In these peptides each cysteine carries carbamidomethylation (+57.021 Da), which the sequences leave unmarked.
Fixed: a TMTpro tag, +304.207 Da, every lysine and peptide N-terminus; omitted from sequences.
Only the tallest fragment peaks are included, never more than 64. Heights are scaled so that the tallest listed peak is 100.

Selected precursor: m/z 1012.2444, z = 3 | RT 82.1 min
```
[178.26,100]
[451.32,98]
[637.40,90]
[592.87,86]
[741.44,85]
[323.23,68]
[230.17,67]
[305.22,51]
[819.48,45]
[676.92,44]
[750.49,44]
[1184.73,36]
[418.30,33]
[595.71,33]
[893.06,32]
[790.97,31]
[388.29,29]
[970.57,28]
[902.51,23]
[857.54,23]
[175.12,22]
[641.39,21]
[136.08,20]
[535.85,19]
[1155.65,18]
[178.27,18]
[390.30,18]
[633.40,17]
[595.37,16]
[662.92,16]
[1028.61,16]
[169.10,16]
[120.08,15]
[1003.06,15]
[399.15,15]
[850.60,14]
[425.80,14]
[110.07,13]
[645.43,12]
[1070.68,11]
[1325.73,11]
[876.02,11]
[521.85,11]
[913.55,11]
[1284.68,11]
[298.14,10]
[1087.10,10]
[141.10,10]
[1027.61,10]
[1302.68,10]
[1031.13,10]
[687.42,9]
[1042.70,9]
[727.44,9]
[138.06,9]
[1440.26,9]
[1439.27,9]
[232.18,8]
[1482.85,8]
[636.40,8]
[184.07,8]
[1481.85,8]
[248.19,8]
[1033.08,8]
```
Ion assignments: 451.32 (y(1) +K), 637.40 (y(2) +W), 750.49 (y(3) +L), 913.55 (y(4) +Y), 970.57 (y(5) +G), 1155.65 (y(7) +GQ), 1284.68 (y(8) +E), 418.30 (b(1) +L), 850.60 (b(2) +K), 425.80 (b(2)++), 1070.68 (b(4) +GY), 535.85 (b(4)++), 1184.73 (b(5) +N), 592.87 (b(5)++), 641.39 (b(6)++ +P), 676.92 (b(7)++ +A), 1481.85 (b(8) +E), 741.44 (b(8)++), 790.97 (b(9)++ +V), 819.48 (b(10)++ +G), 876.02 (b(11)++ +L), 1033.08 (b(14)++ +EGQ), 390.30 (a(1)), 1042.70 (a(4)), 141.10 (int. PA-CO), 169.10 (int. PA), 298.14 (int. PAE), 136.08 (Y immonium), 305.22 (tag ion), 1482.85 (b(8) isotope)
Match: LKGYNPAEVGLEGQGYLWK
ID confidence: 99%
Modifications: only the fixed ones
Calculated mass: 3033.7109 Da
Mass error: +0.1 ppm
Backbone bonds with an ion: 16 of 18
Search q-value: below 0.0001
Protein's organism: Mus musculus
Measured neutral mass: 3033.711 Da
Residues whose order the peaks leave open: G3-Y4, G13-Q14

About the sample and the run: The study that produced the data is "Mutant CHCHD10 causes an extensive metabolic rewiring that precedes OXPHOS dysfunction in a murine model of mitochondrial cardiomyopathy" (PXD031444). Origin (species): Mus musculus. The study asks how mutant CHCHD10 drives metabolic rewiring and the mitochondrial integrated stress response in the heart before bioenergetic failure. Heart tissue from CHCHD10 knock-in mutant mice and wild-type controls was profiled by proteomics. Recorded for this sample: material: heart. Enzymatic digestion was performed using trypsin. Spectra were acquired by HCD fragmentation; the instrument was Orbitrap Fusion Lumos.